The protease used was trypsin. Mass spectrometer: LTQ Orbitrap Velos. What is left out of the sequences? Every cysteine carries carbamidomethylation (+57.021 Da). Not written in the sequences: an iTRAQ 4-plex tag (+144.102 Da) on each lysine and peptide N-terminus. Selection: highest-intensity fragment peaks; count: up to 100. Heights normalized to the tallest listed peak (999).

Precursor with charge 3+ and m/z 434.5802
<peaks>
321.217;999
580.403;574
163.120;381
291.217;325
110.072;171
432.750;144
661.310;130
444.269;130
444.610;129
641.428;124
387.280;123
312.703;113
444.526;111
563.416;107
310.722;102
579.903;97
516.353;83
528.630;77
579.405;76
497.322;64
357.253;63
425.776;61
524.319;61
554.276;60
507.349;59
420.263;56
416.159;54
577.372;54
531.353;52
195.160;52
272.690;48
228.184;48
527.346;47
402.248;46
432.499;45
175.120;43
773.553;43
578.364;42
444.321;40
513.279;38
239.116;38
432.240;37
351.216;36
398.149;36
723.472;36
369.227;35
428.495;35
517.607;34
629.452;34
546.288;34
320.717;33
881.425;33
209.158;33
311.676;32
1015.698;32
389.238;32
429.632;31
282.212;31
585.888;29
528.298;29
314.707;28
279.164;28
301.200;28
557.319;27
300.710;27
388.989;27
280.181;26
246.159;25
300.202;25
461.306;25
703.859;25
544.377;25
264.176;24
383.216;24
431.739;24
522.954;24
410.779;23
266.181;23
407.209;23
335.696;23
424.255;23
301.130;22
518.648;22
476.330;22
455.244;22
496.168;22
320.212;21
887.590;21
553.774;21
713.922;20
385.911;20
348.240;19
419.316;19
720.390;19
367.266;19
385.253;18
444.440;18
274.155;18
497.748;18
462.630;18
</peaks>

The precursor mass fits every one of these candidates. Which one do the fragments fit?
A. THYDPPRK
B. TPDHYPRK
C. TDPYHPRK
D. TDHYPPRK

Pick A, THYDPPRK.

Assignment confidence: 95%
What each peak is:
291.217: y1 +K
544.377: y3 +PR
272.690: y3^2
641.428: y4 +P
321.217: y4^2
246.159: b1 +T
383.216: b2 +H
546.288: b3 +Y
661.310: b4 +D
527.346: y3-17
264.176: y3-17^2
312.703: y4-17^2
497.748: b7-17^2
351.216: int(PPR)
416.159: int(HYD)
110.072: imm(H)